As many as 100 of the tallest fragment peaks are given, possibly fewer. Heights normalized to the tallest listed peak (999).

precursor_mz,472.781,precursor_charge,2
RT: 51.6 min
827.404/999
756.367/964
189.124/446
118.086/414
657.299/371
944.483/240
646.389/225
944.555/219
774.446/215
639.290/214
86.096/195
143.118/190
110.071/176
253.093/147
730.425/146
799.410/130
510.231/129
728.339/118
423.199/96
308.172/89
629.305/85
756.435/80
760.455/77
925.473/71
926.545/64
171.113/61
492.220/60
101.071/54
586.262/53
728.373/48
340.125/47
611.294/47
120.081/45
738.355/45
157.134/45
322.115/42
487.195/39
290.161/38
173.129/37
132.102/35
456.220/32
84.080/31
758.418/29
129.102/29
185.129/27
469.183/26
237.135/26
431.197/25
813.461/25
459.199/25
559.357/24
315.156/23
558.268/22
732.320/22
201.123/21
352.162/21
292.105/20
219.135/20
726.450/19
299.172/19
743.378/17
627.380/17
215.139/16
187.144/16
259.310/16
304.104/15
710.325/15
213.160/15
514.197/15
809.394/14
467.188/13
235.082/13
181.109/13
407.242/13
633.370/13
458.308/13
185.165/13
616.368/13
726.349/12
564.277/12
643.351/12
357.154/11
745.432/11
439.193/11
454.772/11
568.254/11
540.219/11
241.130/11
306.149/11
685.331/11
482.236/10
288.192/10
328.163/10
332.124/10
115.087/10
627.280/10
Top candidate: GLQSTRIGL
Confidence in the match: 99%
Chemical formula: C40H73N13O13
Monoisotopic mass: 943.5451 Da
Share of listed intensity explained: 23%
Bond coverage: 7 of 8
From protein: Dual E2 ubiquitin-conjugating enzyme/E3 ubiquitin-protein ligase BIRC6 (BIRC6, Q9NR09)
Residues: 3386-3394
Organism: Homo sapiens
Precursor neutral mass: 943.547 Da
Order not shown by the fragments: G1-L2
Ions assigned: 86.096 immonium L/I, 101.071 immonium Q, 132.102 y1, 143.118 a2, 171.113 b2, 189.124 y2, 299.172 b3, 458.308 y4, 559.357 y5, 643.351 b6, 646.389 y6, 756.435 b7, 774.446 y7, 813.461 b8, 944.555 p

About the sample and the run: Sampled organism(s): Homo sapiens. Conditions of this sample: run type: fraction series; strain: SK-N-MC expressing HLA-A*02:01; material: cells; health: Ewing sarcoma; treatment: untreated; extract: HLA class I peptides (bb7.2 immunoprecipitation); fraction: 9. The peptides were analyzed without enzymatic digestion. Data were collected on Orbitrap Fusion.